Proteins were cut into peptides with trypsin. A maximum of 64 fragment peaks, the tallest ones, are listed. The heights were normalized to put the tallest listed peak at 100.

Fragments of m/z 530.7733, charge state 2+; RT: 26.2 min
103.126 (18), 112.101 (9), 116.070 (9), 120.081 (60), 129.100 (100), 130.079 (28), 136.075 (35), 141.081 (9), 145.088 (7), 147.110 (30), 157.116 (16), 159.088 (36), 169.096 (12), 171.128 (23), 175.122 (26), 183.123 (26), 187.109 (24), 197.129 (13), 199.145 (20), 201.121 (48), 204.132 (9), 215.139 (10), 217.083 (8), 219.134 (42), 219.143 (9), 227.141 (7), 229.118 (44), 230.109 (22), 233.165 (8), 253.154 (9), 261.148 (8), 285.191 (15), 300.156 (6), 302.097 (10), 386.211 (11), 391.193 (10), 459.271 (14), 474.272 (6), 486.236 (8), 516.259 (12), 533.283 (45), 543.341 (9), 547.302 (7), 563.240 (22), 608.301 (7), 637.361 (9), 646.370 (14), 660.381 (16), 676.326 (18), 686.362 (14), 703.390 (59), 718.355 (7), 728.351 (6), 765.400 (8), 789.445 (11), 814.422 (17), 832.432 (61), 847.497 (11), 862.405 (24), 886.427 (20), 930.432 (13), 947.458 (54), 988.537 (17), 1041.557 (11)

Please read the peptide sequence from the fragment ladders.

The neutral mass of the precursor (m/z 530.7733, 2+) is 1059.532 Da.

y-ion ladder, read starting at the C-terminus, from H2O plus a proton (19.018):
y ion 386.211: +367.193 = a stretch of undetermined residues
y ion 533.283: +147.072 = F
y ion 646.370: +113.087 = L/I
y ion 703.390: +57.020 = G
y ion 832.432: +129.042 = E
y ion 947.458: +115.026 = D
Gap from the last y ion to MH+: 113.08 = L/I

From these steps alone: LDEGLF[367.193]. Mass does not tell L from I, so L stands for either.

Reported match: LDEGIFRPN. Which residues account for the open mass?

RPN weighs 367.197, for the gap of 367.193.
Peptide mass: 1059.535 Da (calculated).

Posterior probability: 99%
Marked peaks: 120.081 -> imm. F | 201.121 -> a2 | 229.118 -> b2 | 300.156 -> int EGI | 302.097 -> int DEG | 386.211 -> y3 | 516.259 -> y4-NH3 | 533.283 -> y4 | 646.370 -> y5 | 686.362 -> y6-NH3 | 703.390 -> y6 | 832.432 -> y7 | 930.432 -> y8-NH3 | 947.458 -> y8